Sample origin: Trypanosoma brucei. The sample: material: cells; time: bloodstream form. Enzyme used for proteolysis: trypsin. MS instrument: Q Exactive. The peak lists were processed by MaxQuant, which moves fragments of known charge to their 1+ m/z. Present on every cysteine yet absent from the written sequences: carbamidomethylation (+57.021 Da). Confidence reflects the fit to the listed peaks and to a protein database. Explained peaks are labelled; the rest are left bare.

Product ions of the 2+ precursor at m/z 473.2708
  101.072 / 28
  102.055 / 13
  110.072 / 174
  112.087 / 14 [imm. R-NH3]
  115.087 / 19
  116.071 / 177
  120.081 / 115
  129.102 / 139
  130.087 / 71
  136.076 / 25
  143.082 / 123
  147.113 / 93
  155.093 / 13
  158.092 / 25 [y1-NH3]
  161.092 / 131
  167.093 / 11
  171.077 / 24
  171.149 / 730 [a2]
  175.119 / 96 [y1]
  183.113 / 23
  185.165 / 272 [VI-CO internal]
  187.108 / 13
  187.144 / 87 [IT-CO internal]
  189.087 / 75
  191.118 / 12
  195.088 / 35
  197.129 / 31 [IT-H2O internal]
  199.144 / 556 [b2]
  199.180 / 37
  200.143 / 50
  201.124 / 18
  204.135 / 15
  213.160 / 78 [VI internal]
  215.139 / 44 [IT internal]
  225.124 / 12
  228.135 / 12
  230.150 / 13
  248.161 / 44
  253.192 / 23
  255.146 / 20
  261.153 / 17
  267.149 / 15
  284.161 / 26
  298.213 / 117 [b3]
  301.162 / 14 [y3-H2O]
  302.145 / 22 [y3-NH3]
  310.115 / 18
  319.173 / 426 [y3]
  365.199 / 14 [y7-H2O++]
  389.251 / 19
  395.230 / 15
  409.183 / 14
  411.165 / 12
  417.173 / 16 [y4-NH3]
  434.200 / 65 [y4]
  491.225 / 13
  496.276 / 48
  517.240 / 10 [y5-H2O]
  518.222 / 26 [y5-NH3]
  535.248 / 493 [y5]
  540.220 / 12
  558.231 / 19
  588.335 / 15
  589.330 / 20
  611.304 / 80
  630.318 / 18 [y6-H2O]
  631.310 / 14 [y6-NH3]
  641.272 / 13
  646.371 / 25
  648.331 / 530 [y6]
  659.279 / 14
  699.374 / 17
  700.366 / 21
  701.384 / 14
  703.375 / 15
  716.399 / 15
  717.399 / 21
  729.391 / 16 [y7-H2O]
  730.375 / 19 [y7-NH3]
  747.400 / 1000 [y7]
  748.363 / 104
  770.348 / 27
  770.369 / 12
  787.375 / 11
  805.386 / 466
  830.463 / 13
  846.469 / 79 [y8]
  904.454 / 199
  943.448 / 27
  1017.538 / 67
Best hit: VVVITDGSR 0.99
Modified residues: none
Calculated monoisotopic mass: 944.5291 Da
Precursor error: -2.2 ppm
Bonds covered: 7 of 8
Taxon: Trypanosoma brucei
Order not fixed by the main ion series: G7-S8